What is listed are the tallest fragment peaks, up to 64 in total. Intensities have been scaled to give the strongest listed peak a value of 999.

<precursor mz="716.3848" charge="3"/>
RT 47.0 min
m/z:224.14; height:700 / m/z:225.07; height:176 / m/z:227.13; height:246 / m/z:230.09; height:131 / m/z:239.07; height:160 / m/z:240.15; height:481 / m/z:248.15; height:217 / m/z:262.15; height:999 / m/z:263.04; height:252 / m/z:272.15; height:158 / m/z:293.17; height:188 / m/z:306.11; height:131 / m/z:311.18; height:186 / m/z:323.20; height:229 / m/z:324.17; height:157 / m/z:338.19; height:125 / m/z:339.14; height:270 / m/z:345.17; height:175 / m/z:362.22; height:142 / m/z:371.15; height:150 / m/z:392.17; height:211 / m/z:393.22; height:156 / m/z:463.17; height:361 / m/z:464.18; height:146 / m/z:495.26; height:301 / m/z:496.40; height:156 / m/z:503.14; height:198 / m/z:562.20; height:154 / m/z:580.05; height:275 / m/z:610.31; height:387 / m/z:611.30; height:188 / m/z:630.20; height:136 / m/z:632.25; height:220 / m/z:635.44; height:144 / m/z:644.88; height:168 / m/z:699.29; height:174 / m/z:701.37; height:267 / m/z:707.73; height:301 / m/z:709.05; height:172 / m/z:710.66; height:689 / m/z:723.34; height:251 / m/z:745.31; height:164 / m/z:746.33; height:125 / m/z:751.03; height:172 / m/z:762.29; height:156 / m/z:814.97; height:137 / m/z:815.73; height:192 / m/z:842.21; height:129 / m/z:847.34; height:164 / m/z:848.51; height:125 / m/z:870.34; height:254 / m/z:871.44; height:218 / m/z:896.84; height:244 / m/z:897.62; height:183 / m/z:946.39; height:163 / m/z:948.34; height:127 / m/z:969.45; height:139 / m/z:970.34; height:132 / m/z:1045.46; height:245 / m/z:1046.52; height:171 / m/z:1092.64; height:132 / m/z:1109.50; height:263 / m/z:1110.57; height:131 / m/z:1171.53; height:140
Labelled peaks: {"y4": 503.14, "y5": 632.25, "y6": 745.31, "y9": 1045.46, "y14^2+": 814.97, "y16^2+": 946.39, "b2-H2O": 239.07, "b3-H2O": 338.19, "b3-NH3": 339.14, "b5-H2O": 630.20, "b8^2+ or y8^2+": 495.26, "y10^2+ or b10^2+": 580.05, "parent-H2O^3+": 710.66, "y9 13C": 1046.52}
Rank 1: QQVYEVIELGDKLEVQTR
Conf.: secure, 99%
Runners-up: none close
Modified residues: none | Chemical formula: C94H155N25O32 | Monoisotopic mass: 2146.1270 Da | Precursor error: +2.6 ppm | Explained intensity: 23% | Backbone bonds with an ion: 6 of 17 | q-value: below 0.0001 | Protein's organism: Bacillus subtilis | Order not shown by the fragments: V3-Y4, E5-L9, G10-K12, V15-R18

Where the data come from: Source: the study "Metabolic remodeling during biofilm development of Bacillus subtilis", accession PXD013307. Material from Bacillus subtilis subsp. subtilis NCIB 3610 = ATCC 6051 = DSM 10 was analysed. Sample conditions: strain: NCIB 3610; material: pellicle biofilm cells; time: 28 h. Protein cleavage by trypsin. Spectra were acquired by HCD fragmentation. Expect fragment mass errors of up to 0.5 m/z.